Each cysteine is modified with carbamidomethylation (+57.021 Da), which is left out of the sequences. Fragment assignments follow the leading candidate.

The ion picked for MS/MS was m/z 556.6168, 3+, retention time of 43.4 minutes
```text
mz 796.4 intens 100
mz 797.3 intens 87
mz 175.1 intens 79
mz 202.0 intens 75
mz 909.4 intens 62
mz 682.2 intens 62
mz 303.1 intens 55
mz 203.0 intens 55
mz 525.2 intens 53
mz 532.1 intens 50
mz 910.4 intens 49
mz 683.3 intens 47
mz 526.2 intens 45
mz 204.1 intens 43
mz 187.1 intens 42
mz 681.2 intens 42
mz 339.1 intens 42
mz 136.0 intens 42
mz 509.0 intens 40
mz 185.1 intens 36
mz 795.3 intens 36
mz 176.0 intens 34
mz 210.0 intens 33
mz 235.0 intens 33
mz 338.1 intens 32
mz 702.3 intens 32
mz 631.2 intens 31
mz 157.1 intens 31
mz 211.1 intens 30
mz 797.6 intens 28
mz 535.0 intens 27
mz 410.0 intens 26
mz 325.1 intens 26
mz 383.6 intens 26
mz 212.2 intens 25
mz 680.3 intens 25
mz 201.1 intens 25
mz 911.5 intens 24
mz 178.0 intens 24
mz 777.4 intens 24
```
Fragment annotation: y1+ +R = 175.1 | y2+ +Q = 303.1 | y4+ +DN = 532.1 | y5+ +V = 631.2 | y6+ +A = 702.3 | b4+ = 339.1 | b8++ = 383.6 | b5+ or b9-H2O++ = 410.0
Match: AGPIAVQEAEAVDNQR 99%
Mods: none
Chemical formula: C69H114N22O26
Intensity explained: 20%
Backbone bonds with an ion: 7 of 15
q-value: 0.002

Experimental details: Digested with trypsin. MS2 fragmentation method: HCD. The fragment scans are low resolution (about ±0.5 m/z).